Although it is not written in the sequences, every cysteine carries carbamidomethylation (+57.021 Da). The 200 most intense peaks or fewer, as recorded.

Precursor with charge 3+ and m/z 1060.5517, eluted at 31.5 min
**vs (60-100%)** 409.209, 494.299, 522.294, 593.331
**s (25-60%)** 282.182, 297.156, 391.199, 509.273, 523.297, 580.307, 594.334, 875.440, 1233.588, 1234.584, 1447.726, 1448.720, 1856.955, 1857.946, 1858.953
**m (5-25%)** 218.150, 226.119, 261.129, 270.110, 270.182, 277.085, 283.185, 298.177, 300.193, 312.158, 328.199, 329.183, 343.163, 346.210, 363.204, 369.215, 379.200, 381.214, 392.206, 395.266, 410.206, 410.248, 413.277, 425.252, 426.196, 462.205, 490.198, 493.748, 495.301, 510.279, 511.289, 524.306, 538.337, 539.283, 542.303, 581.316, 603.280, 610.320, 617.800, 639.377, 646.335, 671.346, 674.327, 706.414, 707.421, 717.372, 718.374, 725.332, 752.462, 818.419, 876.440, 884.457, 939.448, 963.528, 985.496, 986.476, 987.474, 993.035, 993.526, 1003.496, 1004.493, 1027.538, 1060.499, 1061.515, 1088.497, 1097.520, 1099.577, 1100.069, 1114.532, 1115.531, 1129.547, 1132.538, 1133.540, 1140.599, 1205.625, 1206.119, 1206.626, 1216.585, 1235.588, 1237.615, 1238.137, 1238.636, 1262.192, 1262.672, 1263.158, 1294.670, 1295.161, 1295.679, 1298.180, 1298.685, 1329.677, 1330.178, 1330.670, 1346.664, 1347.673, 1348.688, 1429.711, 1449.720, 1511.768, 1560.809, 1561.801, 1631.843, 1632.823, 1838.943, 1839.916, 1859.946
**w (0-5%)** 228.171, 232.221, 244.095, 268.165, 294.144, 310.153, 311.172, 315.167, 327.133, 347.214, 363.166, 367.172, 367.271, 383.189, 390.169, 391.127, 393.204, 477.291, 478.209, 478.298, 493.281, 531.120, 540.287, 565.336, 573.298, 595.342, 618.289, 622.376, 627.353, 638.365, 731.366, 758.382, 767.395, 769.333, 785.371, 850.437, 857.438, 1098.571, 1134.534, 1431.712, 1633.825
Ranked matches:
1. (-17.03)-QLSPLALM(+15.99)EGGVKPQAITLTEQGTHAYQAK 0.99
Modified residues: cyclisation to pyroglutamate on the N-terminus and oxidation on M8
Formula: C140H227N37O45S
Intensity explained: 74%
Bond coverage: 22 of 29
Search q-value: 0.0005
Protein's organism: Nitrospira moscoviensis
Precursor neutral mass: 3178.633 Da
Peaks accounted for:
| m/z | ion |
|---|---|
| 218.15 | y2 |
| 226.12 | PQ internal |
| 228.17 | VK internal |
| 244.10 | EGG internal |
| 261.13 | LM(+15.99) internal |
| 277.09 | M(+15.99)E internal |
| 282.18 | PLA internal |
| 283.19 | PLA internal iso1 |
| 294.14 | b3-H2O |
| 297.16 | PQA internal |
| 298.18 | LSP internal |
| 310.15 | THA internal |
| 312.16 | b3 |
| 328.20 | y3-H2O |
| 329.18 | y3-NH3 |
| 343.16 | EGGV internal |
| 346.21 | y3 |
| 347.21 | y3 iso1 |
| 363.17 | AYQ internal |
| 367.17 | GTHA internal |
| 369.22 | SPLA internal |
| 381.21 | a4 |
| 390.17 | LM(+15.99)E internal |
| 391.13 | M(+15.99)EGG internal |
| 391.20 | b4-H2O |
| 392.21 | b4-H2O iso1 |
| 395.27 | PLAL internal |
| 409.21 | b4 |
| 425.25 | KPQA internal |
| 494.30 | a5 |
| 495.30 | a5 iso1 |
| 509.27 | y4 |
| 510.28 | y4 iso1 |
| 511.29 | PQAIT internal |
| 522.29 | b5 |
| 523.30 | b5 iso1 |
| 542.30 | PLALM(+15.99) internal |
| 565.34 | a6 |
| 580.31 | y5 |
| 581.32 | y5 iso1 |
| 593.33 | b6 |
| 594.33 | b6 iso1 |
| 595.34 | b6 iso2 |
| 671.35 | PLALM(+15.99)E internal |
| 706.41 | b7 |
| 707.42 | b7 iso1 |
| 717.37 | y6 |
| 718.37 | y6 iso1 |
| 818.42 | y7 |
| 857.44 | y8-H2O |
| 875.44 | y8 |
| 876.44 | y8 iso1 |
| 985.50 | y9-H2O |
| 986.48 | y9-NH3 |
| 987.47 | y9-NH3 iso1 |
| 993.04 | y18++ |
| 1003.50 | y9 |
| 1004.49 | y9 iso1 |
| 1099.58 | y21++ |
| 1114.53 | y10-H2O |
| 1115.53 | y10-H2O iso1 |
| 1132.54 | y10 |
| 1133.54 | y10 iso1 |
| 1134.53 | y10 iso2 |
| 1205.63 | y23-CH4SO++ |
| 1206.12 | y23-CH4SO++ iso1 |
| 1206.63 | y23-CH4SO++ iso2 |
| 1233.59 | y11 |
| 1234.58 | y11 iso1 |
| 1235.59 | y11 iso2 |
| 1237.62 | y23++ |
| 1329.68 | y25++ |
| 1330.18 | y25++ iso1 |
| 1330.67 | y25++ iso2 |
| 1346.66 | y12 |
| 1347.67 | y12 iso1 |
| 1429.71 | y13-H2O |
| 1447.73 | y13 |
| 1448.72 | y13 iso1 |
| 1449.72 | y13 iso2 |
| 1560.81 | y14 |
| 1561.80 | y14 iso1 |
| 1631.84 | y15 |
| 1838.94 | y17-H2O |
| 1839.92 | y17-NH3 |
| 1856.96 | y17 |
| 1857.95 | y17 iso1 |
| 1858.95 | y17 iso2 |
| 1859.95 | y17 iso3 |

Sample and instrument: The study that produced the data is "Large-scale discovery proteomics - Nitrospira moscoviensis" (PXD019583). The sample material stems from Nitrospira moscoviensis. Experimental condition: strain: M-1; genome: NZ_CP011801.1; material: cells; medium: NOB mineral salts medium with nitrite; setting: membrane bioreactor, steady state; extract: membrane protein fraction (DDM solubilised). Proteins were digested with trypsin. Instrument used: Q Exactive.